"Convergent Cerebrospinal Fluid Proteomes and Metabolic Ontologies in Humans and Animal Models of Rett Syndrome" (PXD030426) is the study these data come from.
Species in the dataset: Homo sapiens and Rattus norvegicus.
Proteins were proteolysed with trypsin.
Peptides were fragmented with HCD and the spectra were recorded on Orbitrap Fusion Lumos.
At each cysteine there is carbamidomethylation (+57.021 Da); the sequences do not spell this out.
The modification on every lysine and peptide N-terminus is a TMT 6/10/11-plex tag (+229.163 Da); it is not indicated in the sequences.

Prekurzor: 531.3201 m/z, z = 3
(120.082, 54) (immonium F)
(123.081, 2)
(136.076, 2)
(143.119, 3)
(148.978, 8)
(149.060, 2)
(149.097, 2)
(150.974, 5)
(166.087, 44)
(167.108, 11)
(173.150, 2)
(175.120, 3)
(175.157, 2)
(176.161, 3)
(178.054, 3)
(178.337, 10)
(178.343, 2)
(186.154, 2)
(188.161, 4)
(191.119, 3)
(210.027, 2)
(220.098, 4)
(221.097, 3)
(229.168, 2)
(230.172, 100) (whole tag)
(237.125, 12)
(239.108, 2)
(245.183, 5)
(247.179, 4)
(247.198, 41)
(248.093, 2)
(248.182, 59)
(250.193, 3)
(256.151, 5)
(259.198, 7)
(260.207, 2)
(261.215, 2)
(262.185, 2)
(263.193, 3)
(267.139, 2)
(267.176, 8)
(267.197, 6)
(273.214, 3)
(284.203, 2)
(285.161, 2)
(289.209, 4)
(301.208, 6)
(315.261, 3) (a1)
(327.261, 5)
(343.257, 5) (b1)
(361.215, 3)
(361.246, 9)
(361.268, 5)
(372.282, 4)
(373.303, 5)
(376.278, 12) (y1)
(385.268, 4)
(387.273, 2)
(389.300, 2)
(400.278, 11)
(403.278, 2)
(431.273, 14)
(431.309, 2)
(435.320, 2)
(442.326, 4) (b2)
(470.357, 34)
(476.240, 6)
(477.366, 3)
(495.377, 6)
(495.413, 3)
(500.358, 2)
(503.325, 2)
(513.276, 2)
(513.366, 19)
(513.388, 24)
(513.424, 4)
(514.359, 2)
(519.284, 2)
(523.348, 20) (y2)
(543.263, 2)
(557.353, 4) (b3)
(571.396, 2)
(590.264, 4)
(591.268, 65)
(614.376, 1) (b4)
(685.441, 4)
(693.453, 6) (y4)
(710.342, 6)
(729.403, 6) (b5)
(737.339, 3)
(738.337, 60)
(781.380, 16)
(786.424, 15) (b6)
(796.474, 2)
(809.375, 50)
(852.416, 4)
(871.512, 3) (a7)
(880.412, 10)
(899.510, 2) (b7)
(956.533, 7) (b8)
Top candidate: IVDGDGLGIFK, 90%
PTMs: only the fixed ones
Theoretical neutral mass: 1590.9387 Da
Precursor mass error: -0.1 ppm
Bonds covered: 10 of 10
Precursor neutral mass: 1590.938 Da